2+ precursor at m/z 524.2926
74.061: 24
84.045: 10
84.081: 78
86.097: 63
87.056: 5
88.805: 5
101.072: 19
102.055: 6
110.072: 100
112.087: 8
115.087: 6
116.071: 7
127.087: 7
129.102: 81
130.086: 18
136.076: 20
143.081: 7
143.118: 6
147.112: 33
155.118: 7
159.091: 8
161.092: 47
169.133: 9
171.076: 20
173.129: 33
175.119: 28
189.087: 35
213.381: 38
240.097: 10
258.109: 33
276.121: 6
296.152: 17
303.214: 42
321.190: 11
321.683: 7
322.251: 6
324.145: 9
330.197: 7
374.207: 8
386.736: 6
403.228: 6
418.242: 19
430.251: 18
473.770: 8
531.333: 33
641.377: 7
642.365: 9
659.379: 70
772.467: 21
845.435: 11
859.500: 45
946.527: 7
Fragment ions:
y1 +K 147.11
y2 +R 303.21
y3 +D 418.24
y4 +L 531.33
y5 +Q 659.38
y5++ 330.20
y6 +L 772.47
y6++ 386.74
y7 +S 859.50
y7++ 430.25
y8 +S 946.53
y8++ 473.77
b2 +TS 189.09
b3 +S 276.12
y1-H2O 129.10
y1-NH3 130.09
y5-H2O 641.38
y5-NH3 642.37
y5-H2O++ 321.19
y5-NH3++ 321.68
b2-H2O 171.08
b3-H2O 258.11
a1 74.06
a2 161.09
Imm-Q-NH3 84.05
Imm-K-NH3 84.08
Imm-L/I 86.10
Imm-Q 101.07
Imm-R-NH3 112.09
Likeliest peptide: TSSLQLDRK
Assignment confidence: 99%
Next best: none
Mods: none; Molecular formula: C43H78N14O16; Precursor error: -1.3 ppm; Intensity explained: 69%; Bond coverage: 8 of 8; Protein: Sema domain-containing protein (DPMN_000298, A0A9D4MFJ9); Location: 1838-1846; Measured neutral mass: 1046.571 Da; Residues whose order the peaks leave open: none

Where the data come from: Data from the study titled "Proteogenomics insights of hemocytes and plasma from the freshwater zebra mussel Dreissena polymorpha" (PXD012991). The sample is from Dreissena polymorpha. Protease for the digest: trypsin. Instrument for these spectra: Q Exactive.